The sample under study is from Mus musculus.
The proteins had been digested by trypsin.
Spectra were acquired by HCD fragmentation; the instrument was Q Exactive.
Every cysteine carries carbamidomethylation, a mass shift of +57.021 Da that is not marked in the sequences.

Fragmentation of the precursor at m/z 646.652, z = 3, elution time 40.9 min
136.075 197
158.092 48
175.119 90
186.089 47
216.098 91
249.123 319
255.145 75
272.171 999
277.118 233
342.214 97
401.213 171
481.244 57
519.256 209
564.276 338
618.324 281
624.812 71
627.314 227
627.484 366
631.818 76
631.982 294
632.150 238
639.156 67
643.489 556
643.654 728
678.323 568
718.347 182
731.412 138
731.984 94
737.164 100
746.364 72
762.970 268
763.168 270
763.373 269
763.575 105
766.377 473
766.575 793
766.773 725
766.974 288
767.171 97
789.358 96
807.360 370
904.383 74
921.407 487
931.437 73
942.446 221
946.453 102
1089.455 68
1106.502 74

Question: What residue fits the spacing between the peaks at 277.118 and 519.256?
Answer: Delta = 242.138; match: lysine (K) with a diglycine remnant of ubiquitin (residue mass 242.138).

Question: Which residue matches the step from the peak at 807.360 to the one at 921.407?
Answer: A gap of 114.047 fits asparagine (N), residue mass 114.043.

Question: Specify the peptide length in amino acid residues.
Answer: Length: 15 residues.

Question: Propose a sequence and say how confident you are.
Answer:
1. FEK(gg)VITNANENYEPR: confident, 99%

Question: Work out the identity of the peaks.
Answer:
m/z 136.075: immonium Y
m/z 158.092: y1-NH3
m/z 175.119: y1
m/z 186.089: internal-NA
m/z 216.098: internal-TN
m/z 249.123: a2
m/z 255.145: y2-NH3
m/z 272.171: y2
m/z 277.118: b2
m/z 342.214: internal-K(gg)V
m/z 401.213: y3
m/z 519.256: b3
m/z 564.276: y4
m/z 618.324: b4
m/z 678.323: y5
m/z 731.412: b5
m/z 789.358: y6-H2O
m/z 807.360: y6
m/z 904.383: y7-NH3
m/z 921.407: y7
m/z 1089.455: y9-NH3

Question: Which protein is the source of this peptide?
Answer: Complement C1q subcomponent subunit B (C1qb, P14106), residues 140 to 154; the same sequence is also encoded elsewhere (other genes: 1).

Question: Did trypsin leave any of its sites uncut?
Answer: There are none.

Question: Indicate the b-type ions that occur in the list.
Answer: b2, b3, b4 and b5.

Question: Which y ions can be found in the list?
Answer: y1, y2, y3, y4, y5, y6 and y7.